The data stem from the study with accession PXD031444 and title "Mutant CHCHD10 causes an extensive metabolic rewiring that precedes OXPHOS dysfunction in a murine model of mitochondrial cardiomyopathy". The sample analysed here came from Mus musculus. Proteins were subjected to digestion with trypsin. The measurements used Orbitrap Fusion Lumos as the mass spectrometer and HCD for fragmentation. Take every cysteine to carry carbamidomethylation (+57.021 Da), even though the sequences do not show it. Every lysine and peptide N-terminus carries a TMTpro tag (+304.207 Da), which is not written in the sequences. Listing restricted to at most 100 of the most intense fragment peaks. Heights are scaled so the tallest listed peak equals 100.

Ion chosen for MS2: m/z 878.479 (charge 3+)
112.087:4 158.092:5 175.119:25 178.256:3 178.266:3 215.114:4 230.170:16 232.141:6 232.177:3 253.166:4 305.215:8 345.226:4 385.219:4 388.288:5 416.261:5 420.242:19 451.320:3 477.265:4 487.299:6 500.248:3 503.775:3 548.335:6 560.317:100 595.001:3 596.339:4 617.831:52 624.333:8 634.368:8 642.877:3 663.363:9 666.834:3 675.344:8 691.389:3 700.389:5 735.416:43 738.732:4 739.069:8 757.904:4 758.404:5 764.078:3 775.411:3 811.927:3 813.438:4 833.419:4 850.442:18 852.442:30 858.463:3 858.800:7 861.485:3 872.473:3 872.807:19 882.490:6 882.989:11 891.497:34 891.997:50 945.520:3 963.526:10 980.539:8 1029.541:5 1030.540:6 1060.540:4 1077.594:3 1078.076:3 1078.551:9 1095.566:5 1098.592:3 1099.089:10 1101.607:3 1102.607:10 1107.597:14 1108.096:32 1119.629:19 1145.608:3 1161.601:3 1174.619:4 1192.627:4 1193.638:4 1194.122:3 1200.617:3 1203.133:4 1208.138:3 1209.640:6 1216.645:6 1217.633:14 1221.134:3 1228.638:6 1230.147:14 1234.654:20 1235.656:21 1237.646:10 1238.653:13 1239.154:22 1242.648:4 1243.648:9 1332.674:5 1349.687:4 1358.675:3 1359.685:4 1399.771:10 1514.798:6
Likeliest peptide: DGFIDKN(deam)DLRDTFAALGR
Posterior probability: 99%
Modifications: deamidation on N7
Chemical formula: C104[13C]14H187N27[15N]4O36
Intensity explained: 75%
Bonds covered: 16 of 17
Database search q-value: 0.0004
From protein: Myosin regulatory light chain 2, ventricular/cardiac muscle isoform (Myl2, P51667)
Order taken from the database: I4-D5
Peak labels: 175.119 [y1+], 232.141 [y2+], 345.226 [y3+], 416.261 [y4+], 487.299 [y5+], 634.368 [y6+], 735.416 [y7+], 850.442 [y8+], 503.775 [y9++], 1119.629 [y10+], 560.317 [y10++], 1234.654 [y11+], 617.831 [y11++], 1349.687 [y12+], 675.344 [y12++], 891.497 [y13++], 1107.597 [y17++], 738.732 [y17+++], 420.242 [b1+], 477.265 [b2+], 624.333 [b3+], 852.442 [b5+], 642.877 [b6++], 1399.771 [b7+], 700.389 [b7++], 1514.798 [b8+], 757.904 [b8++], 1230.147 [b17++], 158.092 [y1-NH3+], 215.114 [y2-NH3+], 833.419 [y8-NH3+], 1101.607 [y10-H2O+], 1102.607 [y10-NH3+], 1216.645 [y11-H2O+], 1217.633 [y11-NH3+], 666.834 [y12-NH3++], 882.490 [y13-H2O++], 882.989 [y13-NH3++], 1098.592 [y17-H2O++], 1099.089 [y17-NH3++], 691.389 [b7-H2O++], 596.339 [a3+], 872.473 [parent-H2O+++], 872.807 [parent-NH3+++], 385.219 [int(DLR)], 500.248 [int(N(deam)DLR)], 548.335 [int(DK)], 663.363 [int(DKN(deam))], 112.087 [immonium R-NH3], 305.215 [tag ion], 739.069 [y17+++ isotope], 758.404 [b8++ isotope], 891.997 [y13++ isotope], 1108.096 [y17++ isotope], 1235.656 [y11+ isotope]